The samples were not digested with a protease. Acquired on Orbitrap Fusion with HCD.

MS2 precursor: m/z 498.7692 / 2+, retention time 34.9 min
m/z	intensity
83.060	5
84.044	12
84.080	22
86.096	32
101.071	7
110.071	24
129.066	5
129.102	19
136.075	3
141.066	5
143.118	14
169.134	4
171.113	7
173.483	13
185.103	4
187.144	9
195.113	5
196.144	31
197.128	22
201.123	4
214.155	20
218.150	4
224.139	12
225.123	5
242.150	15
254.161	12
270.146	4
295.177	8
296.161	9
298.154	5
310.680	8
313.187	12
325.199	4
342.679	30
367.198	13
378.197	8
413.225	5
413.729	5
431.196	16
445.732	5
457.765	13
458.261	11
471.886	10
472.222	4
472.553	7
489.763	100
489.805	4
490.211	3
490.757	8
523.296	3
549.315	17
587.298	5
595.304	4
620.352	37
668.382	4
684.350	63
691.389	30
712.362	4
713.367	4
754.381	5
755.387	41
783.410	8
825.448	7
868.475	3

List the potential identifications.
QLAPRPPM[Oxidation]A
Confidence in the match: 99%

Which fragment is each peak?
84.044 Imm-Q-NH3, 86.096 Imm-L/I, 101.071 a_1, 195.113 internal-PP, 214.155 a_2, 224.139 b_2-H2O, 225.123 b_2-NH3, 242.150 b_2, 254.161 internal-PR, 270.146 y_3-CH4SO, 295.177 b_3-H2O, 296.161 b_3-NH3, 310.680 y_6-CH4SO^2, 313.187 b_3, 325.199 internal-APR, 342.679 y_6^2, 367.198 y_4-CH4SO, 378.197 y_7^2, 431.196 y_4, 445.732 b_8-NH3^2, 489.763 precursor-H2O^2, 523.296 y_5-CH4SO, 549.315 b_5-NH3, 587.298 y_5, 595.304 internal-PRPPM[Oxidation], 620.352 y_6-CH4SO, 684.350 y_6, 691.389 y_7-CH4SO, 755.387 y_7, 868.475 y_8

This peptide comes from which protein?
Melanoma-associated antigen D4 (MAGED4, Q96JG8), residues 384 to 392.